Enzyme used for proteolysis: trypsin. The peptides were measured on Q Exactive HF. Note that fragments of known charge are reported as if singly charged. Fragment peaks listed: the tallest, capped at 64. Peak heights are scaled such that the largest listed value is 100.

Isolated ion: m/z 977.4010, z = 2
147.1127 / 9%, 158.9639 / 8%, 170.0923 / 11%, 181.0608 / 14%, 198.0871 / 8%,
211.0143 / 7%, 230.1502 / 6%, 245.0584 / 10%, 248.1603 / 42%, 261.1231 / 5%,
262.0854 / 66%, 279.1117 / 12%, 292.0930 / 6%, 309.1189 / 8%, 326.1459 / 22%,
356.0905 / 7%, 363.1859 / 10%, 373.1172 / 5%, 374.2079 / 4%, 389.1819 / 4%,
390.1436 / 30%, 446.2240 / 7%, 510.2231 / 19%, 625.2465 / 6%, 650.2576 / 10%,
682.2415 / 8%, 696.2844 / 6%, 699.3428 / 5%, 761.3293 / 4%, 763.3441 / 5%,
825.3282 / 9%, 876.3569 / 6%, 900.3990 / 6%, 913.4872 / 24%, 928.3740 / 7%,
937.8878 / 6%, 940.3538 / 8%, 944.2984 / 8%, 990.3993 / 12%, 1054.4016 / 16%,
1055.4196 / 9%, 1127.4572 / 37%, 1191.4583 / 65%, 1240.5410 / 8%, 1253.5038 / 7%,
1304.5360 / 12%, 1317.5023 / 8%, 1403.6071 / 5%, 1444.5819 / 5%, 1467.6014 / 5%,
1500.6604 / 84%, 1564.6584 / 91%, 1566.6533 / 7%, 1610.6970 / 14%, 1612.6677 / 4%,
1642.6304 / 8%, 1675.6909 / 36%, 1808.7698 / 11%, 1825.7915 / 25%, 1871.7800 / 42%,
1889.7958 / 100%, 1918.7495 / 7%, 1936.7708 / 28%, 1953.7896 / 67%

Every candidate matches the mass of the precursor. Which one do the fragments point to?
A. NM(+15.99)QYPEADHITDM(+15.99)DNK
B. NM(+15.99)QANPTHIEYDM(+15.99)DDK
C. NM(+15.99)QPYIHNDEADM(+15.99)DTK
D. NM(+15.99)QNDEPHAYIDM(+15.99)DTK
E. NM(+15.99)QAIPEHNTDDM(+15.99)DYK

NM(+15.99)QPYIHNDEADM(+15.99)DTK, labeled C. A count of matched b and y ions gives 6 for A, 4 for B, 19 for C, 9 for D and 4 for E.

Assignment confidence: very strong
Annotated peaks: 1564.6584 is y13, 1500.6604 is y13-64, 1953.7896 is precursor, 262.0854 is b2, 1191.4583 is y10, 248.1603 is y2, 1127.4572 is y10-64, 1675.6909 is y14-17, 390.1436 is b3, 326.1459 is b3-64, 510.2231 is y4, 1054.4016 is y9, 1304.5360 is y11, 990.3993 is y9-64, 245.0584 is b2-17, 363.1859 is y3, 650.2576 is b5, 825.3282 is y7, 147.1127 is y1, 1240.5410 is y11-64, 940.3538 is y8, 198.0871 is b2-64, 446.2240 is y4-64, 696.2844 is y6, 876.3569 is y8-64, 900.3990 is b7, 625.2465 is y5, 230.1502 is y2-18, 261.1231 is int(PY), 763.3441 is b6, 699.3428 is b6-64, 373.1172 is b3-17, 1403.6071 is y12-64, 1444.5819 is b12, 1467.6014 is y12, 761.3293 is y7-64, 389.1819 is int(QPY), 374.2079 is int(PYI)